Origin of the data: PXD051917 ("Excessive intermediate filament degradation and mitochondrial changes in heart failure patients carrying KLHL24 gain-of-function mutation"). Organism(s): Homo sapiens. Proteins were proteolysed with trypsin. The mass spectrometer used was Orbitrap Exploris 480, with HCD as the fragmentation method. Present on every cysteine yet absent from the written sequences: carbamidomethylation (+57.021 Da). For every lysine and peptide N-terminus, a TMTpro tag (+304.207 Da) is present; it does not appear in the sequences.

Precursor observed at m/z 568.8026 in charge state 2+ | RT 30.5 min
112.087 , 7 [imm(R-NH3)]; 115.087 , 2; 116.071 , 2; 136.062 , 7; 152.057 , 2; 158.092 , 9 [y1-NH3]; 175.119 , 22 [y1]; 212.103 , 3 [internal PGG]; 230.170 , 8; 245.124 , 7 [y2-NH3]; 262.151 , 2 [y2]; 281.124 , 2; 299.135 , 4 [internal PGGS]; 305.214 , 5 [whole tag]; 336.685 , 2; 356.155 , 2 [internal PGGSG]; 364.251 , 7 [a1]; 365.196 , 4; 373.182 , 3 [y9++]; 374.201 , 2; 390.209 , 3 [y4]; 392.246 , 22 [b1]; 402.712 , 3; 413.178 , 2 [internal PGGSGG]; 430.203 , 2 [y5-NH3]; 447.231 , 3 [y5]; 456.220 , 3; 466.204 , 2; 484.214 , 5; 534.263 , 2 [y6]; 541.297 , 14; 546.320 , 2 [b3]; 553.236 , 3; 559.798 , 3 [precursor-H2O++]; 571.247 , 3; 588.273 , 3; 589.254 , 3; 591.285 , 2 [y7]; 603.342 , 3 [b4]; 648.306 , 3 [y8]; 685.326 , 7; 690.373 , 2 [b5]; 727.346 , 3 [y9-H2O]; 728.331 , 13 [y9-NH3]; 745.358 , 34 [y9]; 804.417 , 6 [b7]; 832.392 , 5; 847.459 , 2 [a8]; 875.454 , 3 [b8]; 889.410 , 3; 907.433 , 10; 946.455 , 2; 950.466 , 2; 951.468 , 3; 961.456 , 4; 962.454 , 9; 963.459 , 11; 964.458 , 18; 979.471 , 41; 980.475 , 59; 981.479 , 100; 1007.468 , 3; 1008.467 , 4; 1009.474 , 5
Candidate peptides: {"SPGGSGGASR": "99%"}
PTMs: only the fixed ones
Formula: C39[13C]7H78N14[15N]2O17
Cleavages seen: 9 of 9
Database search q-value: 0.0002
Protein match: Endoplasmic reticulum metallopeptidase 1 (ERMP1, Q7Z2K6)
Position in protein: 53-62
Taxon: Homo sapiens
Precursor neutral mass: 1135.591 Da
Order not fixed by the main ion series: none